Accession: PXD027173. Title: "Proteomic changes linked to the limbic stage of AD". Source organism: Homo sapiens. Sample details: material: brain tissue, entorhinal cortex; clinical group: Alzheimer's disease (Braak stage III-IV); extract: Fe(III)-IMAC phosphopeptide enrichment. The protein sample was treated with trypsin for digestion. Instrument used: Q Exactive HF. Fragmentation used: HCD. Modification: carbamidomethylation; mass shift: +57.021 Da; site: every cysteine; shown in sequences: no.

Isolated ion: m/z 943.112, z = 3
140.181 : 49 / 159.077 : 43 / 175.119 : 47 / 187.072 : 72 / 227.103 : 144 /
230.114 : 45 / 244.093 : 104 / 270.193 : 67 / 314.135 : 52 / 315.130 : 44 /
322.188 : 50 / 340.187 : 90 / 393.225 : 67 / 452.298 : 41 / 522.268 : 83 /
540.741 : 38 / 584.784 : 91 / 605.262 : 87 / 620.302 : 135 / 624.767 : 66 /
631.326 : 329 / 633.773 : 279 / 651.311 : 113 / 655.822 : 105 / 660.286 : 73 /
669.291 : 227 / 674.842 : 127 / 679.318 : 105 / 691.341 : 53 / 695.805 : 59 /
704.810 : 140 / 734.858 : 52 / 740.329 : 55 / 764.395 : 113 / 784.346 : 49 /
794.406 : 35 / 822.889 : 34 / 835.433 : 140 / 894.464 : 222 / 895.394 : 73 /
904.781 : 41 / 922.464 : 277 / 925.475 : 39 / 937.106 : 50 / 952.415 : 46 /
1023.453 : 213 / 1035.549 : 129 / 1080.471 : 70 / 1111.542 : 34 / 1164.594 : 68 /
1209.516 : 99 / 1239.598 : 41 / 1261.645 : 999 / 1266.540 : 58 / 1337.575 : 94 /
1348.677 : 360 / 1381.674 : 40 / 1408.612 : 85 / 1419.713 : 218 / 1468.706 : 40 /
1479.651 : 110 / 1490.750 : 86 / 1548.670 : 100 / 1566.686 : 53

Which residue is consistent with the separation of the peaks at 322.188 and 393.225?
With a residue mass of 71.037, alanine (A) matches the gap of 71.037.

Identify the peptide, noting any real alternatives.
  RLS[Phospho]LESEGAGEGAAASPELSALEEAFR, 98%

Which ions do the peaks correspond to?
m/z 175.119: y1
m/z 322.188: y2
m/z 393.225: y3
m/z 522.268: y4
m/z 651.311: y5
m/z 764.395: y6
m/z 835.433: y7
m/z 922.464: y8
m/z 1035.549: y9
m/z 1164.594: y10
m/z 1261.645: y11
m/z 631.326: y11++
m/z 1348.677: y12
m/z 674.842: y12++
m/z 1419.713: y13
m/z 1490.750: y14
m/z 270.193: b2
m/z 679.318: b5
m/z 895.394: b7
m/z 952.415: b8
m/z 1023.453: b9
m/z 1080.471: b10
m/z 540.741: b10++
m/z 1209.516: b11
m/z 605.262: b11++
m/z 1266.540: b12
m/z 633.773: b12++
m/z 1337.575: b13
m/z 669.291: b13++
m/z 1408.612: b14
m/z 704.810: b14++
m/z 1479.651: b15
m/z 740.329: b15++
m/z 1566.686: b16
m/z 452.298: b4-H3PO4
m/z 925.475: b9-H3PO4
m/z 1111.542: b11-H3PO4
m/z 584.784: b12-H3PO4++
m/z 624.767: b12-H2O++
m/z 1239.598: b13-H3PO4
m/z 620.302: b13-H3PO4++
m/z 660.286: b13-H2O++
m/z 655.822: b14-H3PO4++
m/z 695.805: b14-H2O++
m/z 1381.674: b15-H3PO4
m/z 691.341: b15-H3PO4++
m/z 1468.706: b16-H3PO4
m/z 1548.670: b16-H2O
m/z 734.858: b16-H3PO4++
m/z 937.106: precursor-H2O+++
m/z 159.077: AS internal
m/z 187.072: EG internal
m/z 227.103: PE internal
m/z 230.114: AAS internal
m/z 244.093: GEG internal
m/z 314.135: SPE internal
m/z 315.130: EGAG internal
m/z 340.187: PEL internal

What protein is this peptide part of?
Tubulin polymerization-promoting protein (TPPP, O94811), residues 30 to 56.

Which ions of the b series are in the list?
b2, b5, b7, b8, b9, b10, b11, b12, b13, b14, b15 and b16.